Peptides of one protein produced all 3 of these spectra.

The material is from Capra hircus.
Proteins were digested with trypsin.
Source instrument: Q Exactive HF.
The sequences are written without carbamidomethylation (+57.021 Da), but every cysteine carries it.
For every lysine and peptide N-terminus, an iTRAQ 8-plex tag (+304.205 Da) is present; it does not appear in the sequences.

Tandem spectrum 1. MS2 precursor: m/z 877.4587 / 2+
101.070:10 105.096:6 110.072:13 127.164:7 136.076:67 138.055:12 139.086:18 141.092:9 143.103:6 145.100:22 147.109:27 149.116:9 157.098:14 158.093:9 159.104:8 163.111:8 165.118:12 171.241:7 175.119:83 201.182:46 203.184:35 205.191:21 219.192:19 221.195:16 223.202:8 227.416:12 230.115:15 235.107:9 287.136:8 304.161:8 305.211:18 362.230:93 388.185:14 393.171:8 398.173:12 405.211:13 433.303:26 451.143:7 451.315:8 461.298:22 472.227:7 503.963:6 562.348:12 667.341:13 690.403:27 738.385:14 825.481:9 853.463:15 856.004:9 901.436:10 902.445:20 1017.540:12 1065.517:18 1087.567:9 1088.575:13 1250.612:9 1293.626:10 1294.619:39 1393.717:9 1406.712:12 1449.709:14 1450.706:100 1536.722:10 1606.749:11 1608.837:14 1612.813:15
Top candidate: GVTQYYAYVTER
Match confidence: 99%
Assignments:
101.070  imm. Q
136.076  imm. Y
158.093  y1-NH3
175.119  y1
287.136  y2-NH3
304.161  y2
305.211  tag ion
362.230  b1
388.185  y3-NH3
405.211  y3
433.303  a2
461.298  b2
562.348  b3
667.341  y5
690.403  b4
738.385  y6
853.463  b5
901.436  y7
1087.567  b7
1250.612  b8
1293.626  y10

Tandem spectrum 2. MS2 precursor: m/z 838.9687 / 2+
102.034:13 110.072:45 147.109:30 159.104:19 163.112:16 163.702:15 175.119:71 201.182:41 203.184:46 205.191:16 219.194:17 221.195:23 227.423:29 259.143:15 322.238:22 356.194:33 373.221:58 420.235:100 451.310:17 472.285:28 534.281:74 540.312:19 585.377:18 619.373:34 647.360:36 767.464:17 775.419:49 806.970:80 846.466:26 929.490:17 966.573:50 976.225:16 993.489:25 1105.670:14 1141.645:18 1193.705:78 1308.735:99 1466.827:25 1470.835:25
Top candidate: DNIQAM(+15.99)VIVPTR
Match confidence: 99%
Assignments:
175.119  y1
259.143  y2-NH3
356.194  y3-NH3
373.221  y3
420.235  b1
472.285  y4
534.281  b2
585.377  y5
619.373  a3
647.360  b3
775.419  b4
806.970  precursor-CH4SO^2
846.466  b5
929.490  b6-CH4SO
966.573  y9-CH4SO
993.489  b6
1141.645  b8-CH4SO

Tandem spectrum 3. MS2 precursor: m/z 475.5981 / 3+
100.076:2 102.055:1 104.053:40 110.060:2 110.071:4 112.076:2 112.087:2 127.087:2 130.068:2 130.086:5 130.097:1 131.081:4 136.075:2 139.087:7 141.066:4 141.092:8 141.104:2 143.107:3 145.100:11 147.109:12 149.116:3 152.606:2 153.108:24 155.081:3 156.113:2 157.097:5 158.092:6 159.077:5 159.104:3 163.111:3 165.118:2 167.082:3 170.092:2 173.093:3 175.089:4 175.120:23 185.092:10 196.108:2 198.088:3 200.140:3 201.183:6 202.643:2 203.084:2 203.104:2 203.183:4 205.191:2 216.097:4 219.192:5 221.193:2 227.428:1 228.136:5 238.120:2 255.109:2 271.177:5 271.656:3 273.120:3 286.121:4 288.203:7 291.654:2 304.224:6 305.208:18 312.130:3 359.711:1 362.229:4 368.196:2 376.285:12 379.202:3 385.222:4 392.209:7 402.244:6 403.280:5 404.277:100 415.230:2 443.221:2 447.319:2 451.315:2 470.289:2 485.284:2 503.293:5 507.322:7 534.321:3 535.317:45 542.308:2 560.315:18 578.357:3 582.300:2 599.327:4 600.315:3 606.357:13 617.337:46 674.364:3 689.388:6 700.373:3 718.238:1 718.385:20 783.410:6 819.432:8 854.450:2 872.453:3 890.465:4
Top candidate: VMATTGGTNLR
Match confidence: 99%
Assignments:
104.053  imm. M
112.087  imm. R-NH3
131.081  int TG-CO
141.066  int TG-H2O
155.081  int AT-H2O
158.092  y1-NH3
159.077  int TG
173.093  int AT
175.089  int MA-CO
175.120  y1
185.092  int TT-H2O
198.088  int TN-H2O
200.140  int NL-CO
203.084  int MA
203.104  int TT
216.097  int TN
228.136  int NL
255.109  int GTN-H2O
271.177  y2-NH3
271.656  y5-H2O^2
273.120  int GTN
288.203  y2
376.285  a1
385.222  y3-NH3
402.244  y3
404.277  b1
485.284  y4-H2O
503.293  y4
507.322  a2
535.317  b2
542.308  y5-H2O
560.315  y5
578.357  a3
599.327  y6-H2O
600.315  y6-NH3
606.357  b3
617.337  y6
689.388  b4-H2O
700.373  y7-H2O
718.385  y7
819.432  y8
872.453  y9-H2O
890.465  y9

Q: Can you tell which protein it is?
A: Probable ATP-dependent RNA helicase DDX6 (DDX6, A0A452G600).

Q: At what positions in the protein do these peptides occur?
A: DNIQAMVIVPTR (163-174), VMATTGGTNLR (196-206), GVTQYYAYVTER (308-319).

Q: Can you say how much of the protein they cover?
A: 35 of 483 residues covered (7%).